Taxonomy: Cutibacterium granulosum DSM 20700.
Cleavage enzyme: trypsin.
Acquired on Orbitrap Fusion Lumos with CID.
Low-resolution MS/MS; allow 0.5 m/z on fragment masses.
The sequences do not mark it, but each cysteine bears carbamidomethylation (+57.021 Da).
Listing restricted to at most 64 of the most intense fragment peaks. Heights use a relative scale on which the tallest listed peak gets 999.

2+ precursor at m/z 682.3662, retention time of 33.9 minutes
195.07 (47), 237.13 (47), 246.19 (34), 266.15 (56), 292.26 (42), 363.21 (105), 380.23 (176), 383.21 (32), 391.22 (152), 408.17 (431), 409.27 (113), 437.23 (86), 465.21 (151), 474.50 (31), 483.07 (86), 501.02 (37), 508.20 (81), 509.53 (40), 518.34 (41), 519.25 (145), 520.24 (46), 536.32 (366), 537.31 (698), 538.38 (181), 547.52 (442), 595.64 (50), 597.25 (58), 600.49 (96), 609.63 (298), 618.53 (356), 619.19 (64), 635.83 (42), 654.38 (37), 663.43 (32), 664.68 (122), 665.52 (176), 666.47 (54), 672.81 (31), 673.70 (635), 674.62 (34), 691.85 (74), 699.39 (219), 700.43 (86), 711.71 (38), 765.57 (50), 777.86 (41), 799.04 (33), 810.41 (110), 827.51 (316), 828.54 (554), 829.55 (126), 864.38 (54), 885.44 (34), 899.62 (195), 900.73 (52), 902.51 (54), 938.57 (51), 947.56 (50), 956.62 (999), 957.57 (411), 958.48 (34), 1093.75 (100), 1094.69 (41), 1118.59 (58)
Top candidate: GNVHGAYKPGHVK (0.99)
Mass error: +1.6 ppm | Matched intensity: 79% | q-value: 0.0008 | Order not shown by the fragments: G1-V3, P9-G10
Annotation:
246.19 → y2
380.23 → a4
383.21 → y3
391.22 → b4-NH3
408.17 → b4
409.27 → b4 iso1
437.23 → a5
465.21 → b5
518.34 → b6-H2O
519.25 → b6-NH3
520.24 → b6-NH3 iso1
536.32 → b6
537.31 → y5
538.38 → y5 iso1
547.52 → y10++
609.63 → b12++
665.52 → y6
666.47 → y6 iso1
673.70 → prec-H2O++
699.39 → b7
700.43 → b7 iso1
810.41 → b8-NH3
827.51 → b8
828.54 → y7
829.55 → y7 iso1
899.62 → y8
900.73 → y8 iso1
938.57 → y9-H2O
956.62 → y9
957.57 → y9 iso1
1093.75 → y10
1094.69 → y10 iso1
1118.59 → b11